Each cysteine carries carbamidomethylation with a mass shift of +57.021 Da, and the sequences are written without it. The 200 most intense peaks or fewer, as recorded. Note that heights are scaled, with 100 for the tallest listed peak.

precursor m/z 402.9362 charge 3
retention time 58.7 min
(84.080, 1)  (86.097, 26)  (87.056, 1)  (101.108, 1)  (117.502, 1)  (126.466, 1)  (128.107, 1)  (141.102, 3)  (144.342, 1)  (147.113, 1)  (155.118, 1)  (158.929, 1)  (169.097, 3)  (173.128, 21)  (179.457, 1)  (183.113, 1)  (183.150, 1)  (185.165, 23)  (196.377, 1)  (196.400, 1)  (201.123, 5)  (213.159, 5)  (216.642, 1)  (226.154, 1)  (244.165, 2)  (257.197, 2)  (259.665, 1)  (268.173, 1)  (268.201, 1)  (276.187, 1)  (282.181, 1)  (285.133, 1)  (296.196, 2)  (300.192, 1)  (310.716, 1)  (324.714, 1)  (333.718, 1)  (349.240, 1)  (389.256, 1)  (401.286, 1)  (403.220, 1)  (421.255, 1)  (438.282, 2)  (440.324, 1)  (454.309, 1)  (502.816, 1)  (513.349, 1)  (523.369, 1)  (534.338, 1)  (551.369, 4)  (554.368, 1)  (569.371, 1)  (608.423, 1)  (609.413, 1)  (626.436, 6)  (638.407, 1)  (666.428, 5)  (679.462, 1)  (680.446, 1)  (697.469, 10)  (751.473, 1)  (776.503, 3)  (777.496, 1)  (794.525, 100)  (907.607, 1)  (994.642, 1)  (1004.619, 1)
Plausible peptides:
1. VLSIPALRLPK, very strong
Chemical formula: C57H103N15O13
Monoisotopic mass: 1205.7860 Da
Share of listed intensity explained: 90%
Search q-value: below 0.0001
Protein's organism: Sordaria macrospora
Precursor neutral mass: 1205.787 Da
Annotated peaks: 84.080: immonium K-NH3; 86.097: immonium L/I; 101.108: immonium K; 141.102: int(PA-CO); 147.113: y1; 169.097: int(PA); 173.128: int(LS-CO); 183.113: int(LS-H2O); 185.165: a2; 201.123: int(LS); 213.159: b2; 226.154: y2-H2O; 244.165: y2; 282.181: b3-H2O; 300.192: b3; 349.240: y6++; 389.256: y7-NH3++; 438.282: int(PALR); 454.309: y8++; 513.349: y4; 551.369: int(PALRL); 554.368: y10++; 609.413: y5-NH3; 626.436: y5; 680.446: y6-NH3; 697.469: y6; 777.496: y7-NH3; 794.525: y7; 907.607: y8; 994.642: y9

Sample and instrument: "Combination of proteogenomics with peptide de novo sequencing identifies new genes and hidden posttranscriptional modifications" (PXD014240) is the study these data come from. Origin (species): Sordaria macrospora. Experimental condition: strain: R19027 (wild type); genotype: wild type; genome: PRJNA391581; material: mycelium; time: 7 days; medium: BMM liquid medium; method: trypsin digestion, pH 8. The peptides result from digestion with trypsin.